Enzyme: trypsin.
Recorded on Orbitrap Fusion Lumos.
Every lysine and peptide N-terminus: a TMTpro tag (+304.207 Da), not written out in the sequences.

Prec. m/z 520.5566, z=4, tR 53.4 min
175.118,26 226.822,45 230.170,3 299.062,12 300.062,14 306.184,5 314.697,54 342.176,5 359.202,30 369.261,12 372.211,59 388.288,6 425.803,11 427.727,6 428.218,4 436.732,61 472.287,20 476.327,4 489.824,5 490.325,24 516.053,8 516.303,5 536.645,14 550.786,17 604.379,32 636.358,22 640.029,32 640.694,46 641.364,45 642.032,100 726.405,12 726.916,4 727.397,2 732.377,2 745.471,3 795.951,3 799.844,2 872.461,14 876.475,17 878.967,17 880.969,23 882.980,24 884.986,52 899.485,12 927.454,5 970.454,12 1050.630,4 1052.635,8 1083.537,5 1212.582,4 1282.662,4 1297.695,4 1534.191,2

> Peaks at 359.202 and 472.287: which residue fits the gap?
The two peaks differ by 113.085; this matches leucine or isoleucine (L/I), residue mass 113.084.

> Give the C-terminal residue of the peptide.
That is arginine (R).

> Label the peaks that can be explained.
175.12: y1 +R; 359.20: y3 +PS; 472.29: y4 +L; 314.70: y5++ +R; 372.21: y6++ +D; 872.46: y7 +E; 436.73: y7++; 550.79: y9++ +ID; 369.26: b1++ +K; 425.80: b2++ +I; 490.33: b3++ +E; 604.38: b5++ +ID; 536.65: b8+++ +EDR; 342.18: y3-NH3; 306.18: y5-NH3++; 427.73: y7-H2O++; 428.22: y7-NH3++; 970.45: y8-NH3; 1083.54: y9-NH3; 1212.58: y10-NH3; 795.95: b8-NH3++; 516.05: precursor-H2O++++; 516.30: precursor-NH3++++

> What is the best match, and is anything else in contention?
KIEIDEDRLPSR
ID confidence: almost certain

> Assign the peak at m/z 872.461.
Peak m/z 872.461 -> y7: the last 7 residues (EDRLPSR), charge 1+.